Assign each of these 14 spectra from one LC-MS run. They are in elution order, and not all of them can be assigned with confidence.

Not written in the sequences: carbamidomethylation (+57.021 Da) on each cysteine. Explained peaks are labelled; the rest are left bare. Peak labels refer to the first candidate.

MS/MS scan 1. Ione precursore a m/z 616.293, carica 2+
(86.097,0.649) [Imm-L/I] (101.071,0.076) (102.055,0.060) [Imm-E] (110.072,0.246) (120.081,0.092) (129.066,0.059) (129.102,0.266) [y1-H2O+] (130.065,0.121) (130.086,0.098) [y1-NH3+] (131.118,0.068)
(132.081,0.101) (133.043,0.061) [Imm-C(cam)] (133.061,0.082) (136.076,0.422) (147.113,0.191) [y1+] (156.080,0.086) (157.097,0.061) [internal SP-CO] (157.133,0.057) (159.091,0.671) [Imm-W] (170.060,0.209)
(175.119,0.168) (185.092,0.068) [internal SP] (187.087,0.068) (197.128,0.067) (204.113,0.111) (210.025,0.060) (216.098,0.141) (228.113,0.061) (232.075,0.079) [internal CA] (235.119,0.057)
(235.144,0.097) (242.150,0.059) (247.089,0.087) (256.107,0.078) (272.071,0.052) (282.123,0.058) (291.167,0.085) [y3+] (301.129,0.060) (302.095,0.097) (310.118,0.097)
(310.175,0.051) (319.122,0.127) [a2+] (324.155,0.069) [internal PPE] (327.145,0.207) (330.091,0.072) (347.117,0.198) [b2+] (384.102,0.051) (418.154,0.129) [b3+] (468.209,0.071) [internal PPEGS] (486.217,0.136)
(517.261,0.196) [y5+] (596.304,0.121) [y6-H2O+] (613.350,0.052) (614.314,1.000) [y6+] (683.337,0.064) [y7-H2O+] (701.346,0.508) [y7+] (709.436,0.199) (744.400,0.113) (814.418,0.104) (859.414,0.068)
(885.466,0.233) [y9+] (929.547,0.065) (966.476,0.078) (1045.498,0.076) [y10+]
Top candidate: WCAISPPEGSK - 0.99
Modifications: only the fixed ones

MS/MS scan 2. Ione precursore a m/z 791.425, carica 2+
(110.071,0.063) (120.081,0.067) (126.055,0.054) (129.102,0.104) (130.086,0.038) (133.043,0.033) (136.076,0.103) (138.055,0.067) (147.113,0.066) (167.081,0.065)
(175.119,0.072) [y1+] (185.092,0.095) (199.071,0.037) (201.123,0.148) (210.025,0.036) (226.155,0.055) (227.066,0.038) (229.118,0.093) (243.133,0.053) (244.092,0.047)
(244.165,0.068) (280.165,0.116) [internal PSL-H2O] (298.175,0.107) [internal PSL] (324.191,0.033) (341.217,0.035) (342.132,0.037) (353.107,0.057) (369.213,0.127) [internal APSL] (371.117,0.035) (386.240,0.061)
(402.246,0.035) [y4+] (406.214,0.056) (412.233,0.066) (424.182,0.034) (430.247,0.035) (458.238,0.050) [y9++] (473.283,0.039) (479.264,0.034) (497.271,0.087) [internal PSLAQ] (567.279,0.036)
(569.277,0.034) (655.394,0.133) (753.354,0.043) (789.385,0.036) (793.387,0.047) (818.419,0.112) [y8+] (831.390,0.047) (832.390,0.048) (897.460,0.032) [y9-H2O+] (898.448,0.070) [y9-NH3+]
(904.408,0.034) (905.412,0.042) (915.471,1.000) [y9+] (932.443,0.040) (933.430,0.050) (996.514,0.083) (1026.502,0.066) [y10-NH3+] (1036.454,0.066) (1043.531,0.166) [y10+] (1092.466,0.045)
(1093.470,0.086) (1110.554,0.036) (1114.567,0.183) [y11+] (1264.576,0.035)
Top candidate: VAPSLAQPPMTSGVAR - 0.90
Modifications: none

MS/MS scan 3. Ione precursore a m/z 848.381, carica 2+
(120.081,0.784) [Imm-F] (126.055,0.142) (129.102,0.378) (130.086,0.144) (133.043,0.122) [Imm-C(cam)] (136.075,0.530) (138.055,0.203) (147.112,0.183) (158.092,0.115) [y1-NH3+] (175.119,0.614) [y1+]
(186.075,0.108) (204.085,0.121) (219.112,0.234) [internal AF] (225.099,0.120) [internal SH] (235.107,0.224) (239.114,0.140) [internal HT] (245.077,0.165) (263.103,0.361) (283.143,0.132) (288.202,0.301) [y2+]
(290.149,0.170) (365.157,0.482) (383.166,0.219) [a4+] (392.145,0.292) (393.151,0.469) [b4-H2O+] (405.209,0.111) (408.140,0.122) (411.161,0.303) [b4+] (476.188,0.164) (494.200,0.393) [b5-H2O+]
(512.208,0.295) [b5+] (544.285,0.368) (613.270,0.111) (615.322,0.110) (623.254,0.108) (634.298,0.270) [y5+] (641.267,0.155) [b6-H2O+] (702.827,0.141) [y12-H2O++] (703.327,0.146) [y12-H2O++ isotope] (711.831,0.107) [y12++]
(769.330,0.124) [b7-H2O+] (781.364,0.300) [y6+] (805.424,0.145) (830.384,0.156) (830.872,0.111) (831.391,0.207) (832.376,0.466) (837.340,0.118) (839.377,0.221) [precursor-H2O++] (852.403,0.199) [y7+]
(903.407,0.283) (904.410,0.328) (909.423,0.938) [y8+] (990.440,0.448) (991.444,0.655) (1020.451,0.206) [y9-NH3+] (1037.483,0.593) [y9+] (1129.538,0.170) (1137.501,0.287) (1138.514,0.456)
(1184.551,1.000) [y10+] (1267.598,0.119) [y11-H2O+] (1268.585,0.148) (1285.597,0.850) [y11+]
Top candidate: EGSHTFQGAFGCELR - 0.99
Modifications: only the fixed ones

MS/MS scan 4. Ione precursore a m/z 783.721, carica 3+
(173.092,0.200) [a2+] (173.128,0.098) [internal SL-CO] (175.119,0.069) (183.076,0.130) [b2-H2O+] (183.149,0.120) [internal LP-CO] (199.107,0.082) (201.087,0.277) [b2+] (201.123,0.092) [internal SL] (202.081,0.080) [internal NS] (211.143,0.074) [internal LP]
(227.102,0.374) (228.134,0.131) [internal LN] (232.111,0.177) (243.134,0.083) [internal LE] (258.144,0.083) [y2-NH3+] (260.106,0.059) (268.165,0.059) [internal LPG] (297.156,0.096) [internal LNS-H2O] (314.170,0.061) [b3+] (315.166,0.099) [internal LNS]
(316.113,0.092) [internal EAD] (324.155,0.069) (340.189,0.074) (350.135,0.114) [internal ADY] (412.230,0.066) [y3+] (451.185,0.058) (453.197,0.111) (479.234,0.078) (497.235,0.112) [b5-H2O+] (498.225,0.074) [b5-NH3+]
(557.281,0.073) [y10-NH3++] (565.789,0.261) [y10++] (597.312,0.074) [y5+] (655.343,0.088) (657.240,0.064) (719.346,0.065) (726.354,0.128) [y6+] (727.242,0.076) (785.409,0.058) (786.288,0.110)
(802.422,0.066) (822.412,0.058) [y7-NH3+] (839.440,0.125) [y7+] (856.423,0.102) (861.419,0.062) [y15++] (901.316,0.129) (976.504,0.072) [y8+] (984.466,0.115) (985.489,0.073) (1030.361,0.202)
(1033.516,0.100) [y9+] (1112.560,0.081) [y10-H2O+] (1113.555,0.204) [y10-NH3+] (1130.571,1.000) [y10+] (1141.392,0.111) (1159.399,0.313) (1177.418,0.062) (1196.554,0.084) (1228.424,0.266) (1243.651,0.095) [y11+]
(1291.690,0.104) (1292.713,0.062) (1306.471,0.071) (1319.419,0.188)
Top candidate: EALNSLEADYLPGHLEANHQK - 0.99
Modifications: none

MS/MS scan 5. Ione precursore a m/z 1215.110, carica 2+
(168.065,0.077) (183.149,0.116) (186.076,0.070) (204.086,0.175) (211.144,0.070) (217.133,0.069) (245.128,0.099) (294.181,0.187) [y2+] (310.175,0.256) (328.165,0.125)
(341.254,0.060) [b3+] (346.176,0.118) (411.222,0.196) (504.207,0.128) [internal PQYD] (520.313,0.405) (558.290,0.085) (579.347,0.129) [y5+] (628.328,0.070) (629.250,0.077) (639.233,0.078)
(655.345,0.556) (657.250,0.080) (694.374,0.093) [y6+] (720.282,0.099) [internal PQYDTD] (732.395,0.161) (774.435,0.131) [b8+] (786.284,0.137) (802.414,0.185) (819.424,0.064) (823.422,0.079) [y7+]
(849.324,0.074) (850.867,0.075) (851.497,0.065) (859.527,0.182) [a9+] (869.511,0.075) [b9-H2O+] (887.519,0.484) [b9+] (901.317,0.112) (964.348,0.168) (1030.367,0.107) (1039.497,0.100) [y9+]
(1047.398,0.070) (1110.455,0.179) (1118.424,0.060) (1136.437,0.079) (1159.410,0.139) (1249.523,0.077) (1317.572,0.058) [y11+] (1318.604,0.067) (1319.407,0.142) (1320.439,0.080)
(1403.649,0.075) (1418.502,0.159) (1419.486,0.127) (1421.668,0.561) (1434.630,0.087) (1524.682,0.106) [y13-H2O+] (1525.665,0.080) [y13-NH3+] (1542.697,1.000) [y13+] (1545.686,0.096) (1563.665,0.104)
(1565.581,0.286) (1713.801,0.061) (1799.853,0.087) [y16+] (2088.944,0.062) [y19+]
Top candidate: KIVSTTSGIPQYDTDEDTAIFK - 0.90
Modifications: none

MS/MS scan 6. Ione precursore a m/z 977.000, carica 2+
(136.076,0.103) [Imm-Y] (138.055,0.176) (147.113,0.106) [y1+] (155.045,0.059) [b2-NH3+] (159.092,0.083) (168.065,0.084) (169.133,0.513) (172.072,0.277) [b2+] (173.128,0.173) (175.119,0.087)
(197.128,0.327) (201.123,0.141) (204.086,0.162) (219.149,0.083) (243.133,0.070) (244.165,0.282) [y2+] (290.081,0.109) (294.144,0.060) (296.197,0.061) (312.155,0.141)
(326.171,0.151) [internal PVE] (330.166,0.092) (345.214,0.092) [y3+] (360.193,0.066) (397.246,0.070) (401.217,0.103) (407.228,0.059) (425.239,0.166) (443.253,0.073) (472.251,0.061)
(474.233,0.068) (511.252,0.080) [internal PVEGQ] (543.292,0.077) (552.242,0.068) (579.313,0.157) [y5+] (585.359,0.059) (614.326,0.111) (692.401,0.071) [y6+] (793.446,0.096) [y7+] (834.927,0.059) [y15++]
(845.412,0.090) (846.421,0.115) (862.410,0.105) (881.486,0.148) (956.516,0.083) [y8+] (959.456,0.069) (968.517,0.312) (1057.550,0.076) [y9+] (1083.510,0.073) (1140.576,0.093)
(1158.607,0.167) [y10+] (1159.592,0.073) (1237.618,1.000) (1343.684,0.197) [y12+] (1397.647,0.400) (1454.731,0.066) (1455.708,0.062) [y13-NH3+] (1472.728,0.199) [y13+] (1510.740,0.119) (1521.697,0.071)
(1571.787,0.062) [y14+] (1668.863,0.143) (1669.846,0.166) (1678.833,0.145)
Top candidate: GNIPVEGQTTYTISFTPK - 0.99
Modifications: none
Probably mixed in: ELSLLCPGDSPAVAAAPER (2+), giving 175.119 y1+, 243.133 b2+, 330.166 b3+, 401.217 y3+, 443.253 b4+, 472.251 y4+, 543.292 y5+, 614.326 y6+, 881.486 y9+, 968.517 y10+, 1237.618 y13+, 1397.647 y14+, 1510.740 y15+

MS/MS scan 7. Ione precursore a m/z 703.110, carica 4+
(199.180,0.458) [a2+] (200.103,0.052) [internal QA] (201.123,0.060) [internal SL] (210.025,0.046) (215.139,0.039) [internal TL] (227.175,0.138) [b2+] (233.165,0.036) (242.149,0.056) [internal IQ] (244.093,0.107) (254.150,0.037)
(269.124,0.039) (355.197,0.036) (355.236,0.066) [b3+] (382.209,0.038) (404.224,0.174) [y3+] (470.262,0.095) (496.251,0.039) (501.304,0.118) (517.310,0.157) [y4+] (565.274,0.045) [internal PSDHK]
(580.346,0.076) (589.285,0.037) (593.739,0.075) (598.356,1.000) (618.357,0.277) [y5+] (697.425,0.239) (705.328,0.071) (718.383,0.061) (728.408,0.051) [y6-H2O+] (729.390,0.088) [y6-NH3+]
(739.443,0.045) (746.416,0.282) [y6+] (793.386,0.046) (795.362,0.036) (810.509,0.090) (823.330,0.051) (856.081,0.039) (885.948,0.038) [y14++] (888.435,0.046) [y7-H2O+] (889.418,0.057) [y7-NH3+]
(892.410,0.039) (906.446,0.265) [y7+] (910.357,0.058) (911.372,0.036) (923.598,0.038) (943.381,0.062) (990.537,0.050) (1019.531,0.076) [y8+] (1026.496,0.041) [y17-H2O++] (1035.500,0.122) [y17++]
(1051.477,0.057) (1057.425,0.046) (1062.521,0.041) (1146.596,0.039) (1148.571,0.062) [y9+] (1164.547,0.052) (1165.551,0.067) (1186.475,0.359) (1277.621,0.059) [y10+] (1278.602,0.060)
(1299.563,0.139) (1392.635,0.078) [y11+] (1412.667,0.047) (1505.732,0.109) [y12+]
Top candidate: IIQASLNPSDHKLDEELCQTLTQR - 0.99
Modifications: only the fixed ones

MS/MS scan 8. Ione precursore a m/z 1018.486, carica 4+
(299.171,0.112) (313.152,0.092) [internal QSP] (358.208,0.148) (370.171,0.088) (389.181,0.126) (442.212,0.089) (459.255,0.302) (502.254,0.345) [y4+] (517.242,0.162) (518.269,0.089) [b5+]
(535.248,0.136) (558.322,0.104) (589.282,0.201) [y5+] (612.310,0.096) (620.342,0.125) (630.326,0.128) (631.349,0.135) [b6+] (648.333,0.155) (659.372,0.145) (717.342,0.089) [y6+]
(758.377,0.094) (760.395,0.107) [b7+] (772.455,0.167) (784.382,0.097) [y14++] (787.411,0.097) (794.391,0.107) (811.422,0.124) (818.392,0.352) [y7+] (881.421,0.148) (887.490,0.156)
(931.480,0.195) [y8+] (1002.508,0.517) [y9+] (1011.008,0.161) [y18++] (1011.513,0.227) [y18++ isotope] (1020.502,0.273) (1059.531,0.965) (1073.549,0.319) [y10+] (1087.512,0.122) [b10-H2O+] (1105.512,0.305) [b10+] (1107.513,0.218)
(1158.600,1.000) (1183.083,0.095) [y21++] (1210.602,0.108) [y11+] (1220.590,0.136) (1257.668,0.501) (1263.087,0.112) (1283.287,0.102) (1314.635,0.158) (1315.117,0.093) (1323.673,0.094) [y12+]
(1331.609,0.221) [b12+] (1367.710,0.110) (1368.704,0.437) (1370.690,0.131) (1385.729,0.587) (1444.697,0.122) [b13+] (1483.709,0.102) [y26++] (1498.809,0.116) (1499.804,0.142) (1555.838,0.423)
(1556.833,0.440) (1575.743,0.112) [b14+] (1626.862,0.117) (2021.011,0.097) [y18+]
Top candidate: HSPPVLEEESPEIMMNTEPLKDEDLHAAITQSPEEK - 0.99
Modifications: none

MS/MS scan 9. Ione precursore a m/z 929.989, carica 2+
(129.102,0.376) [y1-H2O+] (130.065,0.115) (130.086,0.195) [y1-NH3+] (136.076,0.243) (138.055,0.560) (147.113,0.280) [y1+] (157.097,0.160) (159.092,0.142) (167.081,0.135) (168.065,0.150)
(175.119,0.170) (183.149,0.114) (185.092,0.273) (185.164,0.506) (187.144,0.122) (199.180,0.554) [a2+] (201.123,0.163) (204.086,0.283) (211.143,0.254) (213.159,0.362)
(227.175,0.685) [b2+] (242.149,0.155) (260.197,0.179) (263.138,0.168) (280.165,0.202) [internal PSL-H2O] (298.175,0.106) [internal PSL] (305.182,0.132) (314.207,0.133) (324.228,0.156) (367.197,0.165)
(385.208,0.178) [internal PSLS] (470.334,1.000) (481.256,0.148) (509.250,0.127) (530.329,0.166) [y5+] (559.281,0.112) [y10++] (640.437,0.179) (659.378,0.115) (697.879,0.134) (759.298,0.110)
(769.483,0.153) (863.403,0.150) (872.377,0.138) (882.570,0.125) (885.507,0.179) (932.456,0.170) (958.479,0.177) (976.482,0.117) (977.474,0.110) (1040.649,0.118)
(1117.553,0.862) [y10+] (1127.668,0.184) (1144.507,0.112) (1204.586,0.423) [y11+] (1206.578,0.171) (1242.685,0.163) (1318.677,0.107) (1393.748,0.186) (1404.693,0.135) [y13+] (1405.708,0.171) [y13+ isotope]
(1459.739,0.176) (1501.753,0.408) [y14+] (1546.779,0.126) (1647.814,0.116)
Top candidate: ILMPSLSPTMEEGNIVK - 0.98
Modifications: none
Probably mixed in: VLTSGCDSSALEGLPLIK (2+), giving 213.159 b2+, 260.197 y2+, 314.207 b3+, 470.334 y4+, 640.437 y6+, 769.483 y7+, 882.570 y8+, 1127.668 y11+, 1242.685 y12+, 1459.739 y14+, 1546.779 y15+, 1647.814 y16+

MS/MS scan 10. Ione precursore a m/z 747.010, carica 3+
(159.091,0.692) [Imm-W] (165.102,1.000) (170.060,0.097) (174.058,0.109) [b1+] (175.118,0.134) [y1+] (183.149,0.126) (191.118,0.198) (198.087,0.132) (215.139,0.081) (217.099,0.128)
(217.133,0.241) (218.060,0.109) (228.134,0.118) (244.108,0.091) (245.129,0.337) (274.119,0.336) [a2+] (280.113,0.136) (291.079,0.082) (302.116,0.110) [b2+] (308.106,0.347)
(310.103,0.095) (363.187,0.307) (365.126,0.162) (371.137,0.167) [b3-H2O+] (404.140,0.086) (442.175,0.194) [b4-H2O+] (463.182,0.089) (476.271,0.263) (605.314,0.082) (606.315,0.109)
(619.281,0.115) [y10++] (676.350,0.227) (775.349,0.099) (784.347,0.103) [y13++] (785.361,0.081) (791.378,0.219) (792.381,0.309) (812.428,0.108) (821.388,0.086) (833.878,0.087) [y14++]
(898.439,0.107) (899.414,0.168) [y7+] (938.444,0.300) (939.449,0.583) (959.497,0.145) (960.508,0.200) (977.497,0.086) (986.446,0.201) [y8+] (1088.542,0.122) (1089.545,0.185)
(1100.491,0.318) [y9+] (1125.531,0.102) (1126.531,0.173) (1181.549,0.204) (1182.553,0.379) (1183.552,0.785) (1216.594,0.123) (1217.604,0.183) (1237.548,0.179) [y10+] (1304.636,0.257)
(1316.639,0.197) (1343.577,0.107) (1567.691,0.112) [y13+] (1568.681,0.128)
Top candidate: (ac)-MQSALVGSWHNSGFYGHYR - 0.99
Modifications: acetylation on the N-terminus

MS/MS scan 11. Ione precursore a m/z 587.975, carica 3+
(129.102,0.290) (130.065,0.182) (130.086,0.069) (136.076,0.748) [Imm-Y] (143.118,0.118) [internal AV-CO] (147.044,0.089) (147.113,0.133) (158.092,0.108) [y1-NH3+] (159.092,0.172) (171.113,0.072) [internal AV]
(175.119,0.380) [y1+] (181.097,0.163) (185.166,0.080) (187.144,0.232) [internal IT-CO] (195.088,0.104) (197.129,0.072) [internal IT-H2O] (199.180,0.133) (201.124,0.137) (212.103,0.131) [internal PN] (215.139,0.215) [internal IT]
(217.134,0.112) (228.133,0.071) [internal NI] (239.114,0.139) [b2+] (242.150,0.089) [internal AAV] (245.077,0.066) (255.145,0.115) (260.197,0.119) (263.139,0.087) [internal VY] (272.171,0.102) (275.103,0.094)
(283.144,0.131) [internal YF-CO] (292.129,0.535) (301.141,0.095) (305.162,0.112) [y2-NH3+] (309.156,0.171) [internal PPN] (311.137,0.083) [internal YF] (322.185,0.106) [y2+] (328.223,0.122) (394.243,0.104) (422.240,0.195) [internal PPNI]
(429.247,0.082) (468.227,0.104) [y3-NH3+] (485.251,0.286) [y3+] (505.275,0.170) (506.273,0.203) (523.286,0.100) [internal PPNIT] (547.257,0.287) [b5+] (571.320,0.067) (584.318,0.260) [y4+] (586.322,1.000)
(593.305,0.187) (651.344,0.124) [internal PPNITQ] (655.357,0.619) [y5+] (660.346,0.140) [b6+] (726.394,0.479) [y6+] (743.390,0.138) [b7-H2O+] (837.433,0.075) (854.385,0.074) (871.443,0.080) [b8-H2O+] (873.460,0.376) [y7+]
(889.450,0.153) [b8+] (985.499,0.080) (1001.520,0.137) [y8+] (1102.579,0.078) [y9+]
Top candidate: THPPNITQFAAVYFR - 0.99
Modifications: none

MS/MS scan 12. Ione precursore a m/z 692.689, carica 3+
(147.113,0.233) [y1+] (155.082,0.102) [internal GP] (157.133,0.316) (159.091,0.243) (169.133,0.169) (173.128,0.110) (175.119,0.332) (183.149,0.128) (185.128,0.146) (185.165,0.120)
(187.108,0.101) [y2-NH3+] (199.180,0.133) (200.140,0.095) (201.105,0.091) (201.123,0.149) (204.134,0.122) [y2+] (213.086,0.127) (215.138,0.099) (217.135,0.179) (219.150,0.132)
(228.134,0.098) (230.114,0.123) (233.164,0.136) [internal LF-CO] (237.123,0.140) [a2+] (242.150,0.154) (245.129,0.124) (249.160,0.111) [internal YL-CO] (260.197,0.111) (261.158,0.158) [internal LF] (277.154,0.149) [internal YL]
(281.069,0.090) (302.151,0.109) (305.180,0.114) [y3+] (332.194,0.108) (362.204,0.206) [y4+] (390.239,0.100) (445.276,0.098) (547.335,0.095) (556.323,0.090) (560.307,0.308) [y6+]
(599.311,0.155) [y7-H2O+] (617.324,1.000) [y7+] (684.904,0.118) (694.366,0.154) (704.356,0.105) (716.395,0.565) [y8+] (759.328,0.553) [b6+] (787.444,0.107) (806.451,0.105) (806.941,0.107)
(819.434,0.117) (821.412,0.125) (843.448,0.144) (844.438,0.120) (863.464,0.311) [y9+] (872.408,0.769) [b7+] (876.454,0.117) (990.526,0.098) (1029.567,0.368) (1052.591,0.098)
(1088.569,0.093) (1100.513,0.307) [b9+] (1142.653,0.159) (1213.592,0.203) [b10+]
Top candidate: TYLDHEIPMLFVGPTGTGK - 0.99
Modifications: none

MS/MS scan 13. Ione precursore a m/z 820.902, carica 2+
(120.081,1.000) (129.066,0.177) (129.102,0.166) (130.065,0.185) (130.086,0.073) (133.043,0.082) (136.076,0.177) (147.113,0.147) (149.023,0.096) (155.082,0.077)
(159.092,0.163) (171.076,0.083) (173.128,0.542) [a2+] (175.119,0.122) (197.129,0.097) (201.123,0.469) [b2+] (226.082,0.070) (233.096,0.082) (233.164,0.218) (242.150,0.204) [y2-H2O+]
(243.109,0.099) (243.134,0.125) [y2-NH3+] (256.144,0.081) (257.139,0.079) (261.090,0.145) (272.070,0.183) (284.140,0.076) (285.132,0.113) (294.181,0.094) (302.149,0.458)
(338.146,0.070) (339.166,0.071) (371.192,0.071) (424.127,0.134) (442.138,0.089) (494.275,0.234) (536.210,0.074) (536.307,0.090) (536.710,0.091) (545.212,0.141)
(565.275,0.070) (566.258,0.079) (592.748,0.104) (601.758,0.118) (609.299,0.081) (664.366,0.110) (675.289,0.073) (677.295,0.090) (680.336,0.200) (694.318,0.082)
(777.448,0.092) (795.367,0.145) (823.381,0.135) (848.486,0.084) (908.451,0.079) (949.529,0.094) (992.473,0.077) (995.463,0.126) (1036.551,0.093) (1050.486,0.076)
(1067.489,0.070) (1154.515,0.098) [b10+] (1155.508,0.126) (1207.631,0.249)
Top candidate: SLMEQDIAHELNQL - 0.60

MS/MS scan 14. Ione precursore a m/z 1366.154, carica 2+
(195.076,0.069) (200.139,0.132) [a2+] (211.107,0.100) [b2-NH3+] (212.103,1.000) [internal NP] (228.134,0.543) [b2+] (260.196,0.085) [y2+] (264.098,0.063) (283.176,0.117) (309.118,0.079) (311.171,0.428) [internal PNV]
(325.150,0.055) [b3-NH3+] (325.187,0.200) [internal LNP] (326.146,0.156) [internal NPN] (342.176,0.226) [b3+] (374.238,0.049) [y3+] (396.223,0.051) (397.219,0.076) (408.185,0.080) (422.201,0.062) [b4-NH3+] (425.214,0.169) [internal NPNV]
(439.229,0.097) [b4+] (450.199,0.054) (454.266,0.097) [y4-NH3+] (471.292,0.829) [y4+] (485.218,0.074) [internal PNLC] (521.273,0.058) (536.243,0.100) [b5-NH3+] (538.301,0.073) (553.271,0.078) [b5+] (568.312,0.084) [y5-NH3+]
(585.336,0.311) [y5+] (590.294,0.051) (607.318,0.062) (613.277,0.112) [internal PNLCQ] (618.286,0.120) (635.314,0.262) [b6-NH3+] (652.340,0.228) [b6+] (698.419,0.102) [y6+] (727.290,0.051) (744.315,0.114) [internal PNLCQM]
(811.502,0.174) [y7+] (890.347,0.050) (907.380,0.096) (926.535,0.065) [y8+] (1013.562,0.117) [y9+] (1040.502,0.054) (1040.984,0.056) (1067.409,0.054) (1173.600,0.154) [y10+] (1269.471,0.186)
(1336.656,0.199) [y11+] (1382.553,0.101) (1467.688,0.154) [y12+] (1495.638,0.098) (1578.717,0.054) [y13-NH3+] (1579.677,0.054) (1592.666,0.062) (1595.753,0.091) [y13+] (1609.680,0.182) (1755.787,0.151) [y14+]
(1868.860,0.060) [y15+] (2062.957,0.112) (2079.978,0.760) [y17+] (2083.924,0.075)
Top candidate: NLNPNVPNLCQMYCSDLLNPNLK - 0.99
Modifications: only the fixed ones

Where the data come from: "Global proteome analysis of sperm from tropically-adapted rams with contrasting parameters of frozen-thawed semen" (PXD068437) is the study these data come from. The sample was obtained from Ovis aries. Sample details: strain: hair sheep. Cleaved with trypsin. Instrument | Q Exactive Plus.